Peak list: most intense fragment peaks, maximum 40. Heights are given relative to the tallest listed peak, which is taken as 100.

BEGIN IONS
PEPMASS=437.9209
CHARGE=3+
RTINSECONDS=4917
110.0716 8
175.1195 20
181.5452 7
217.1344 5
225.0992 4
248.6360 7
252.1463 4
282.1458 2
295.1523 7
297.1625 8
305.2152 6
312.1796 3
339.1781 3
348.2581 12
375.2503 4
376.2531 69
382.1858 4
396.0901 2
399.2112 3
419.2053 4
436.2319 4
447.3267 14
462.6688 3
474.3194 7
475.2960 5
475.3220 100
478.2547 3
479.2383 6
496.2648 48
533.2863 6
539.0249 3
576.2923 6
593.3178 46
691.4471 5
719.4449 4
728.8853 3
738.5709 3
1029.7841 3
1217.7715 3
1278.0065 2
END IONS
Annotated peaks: 475.3220 is b2, 376.2531 is b1, 496.2648 is y4, 593.3178 is y5, 175.1195 is y1, 447.3267 is a2, 348.2581 is a1, 110.0716 is immonium H, 297.1625 is y5++, 248.6360 is y4++, 295.1523 is y2-NH3, 576.2923 is y5-NH3, 479.2383 is y4-NH3, 305.2152 is intact tag, 691.4471 is a4, 225.0992 is int. SH, 719.4449 is b4, 419.2053 is int. PPSH, 382.1858 is y3-NH3, 399.2112 is y3, 312.1796 is y2, 478.2547 is y4-H2O, 282.1458 is int. PPS
Top hit: [TMTpro]-AVPFPPSHR
Match probability: 99%
Formula: C55[13C]7H95N15[15N]2O14 | Precursor mass error: -0.9 ppm | Intensity explained: 85% | Protein's organism: Mus musculus | Order not fixed by the main ion series: P3-F4

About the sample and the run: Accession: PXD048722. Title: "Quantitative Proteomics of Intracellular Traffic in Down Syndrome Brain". Organism(s): Mus musculus. Enzymatic digestion was performed using trypsin. MS instrument: Orbitrap Fusion.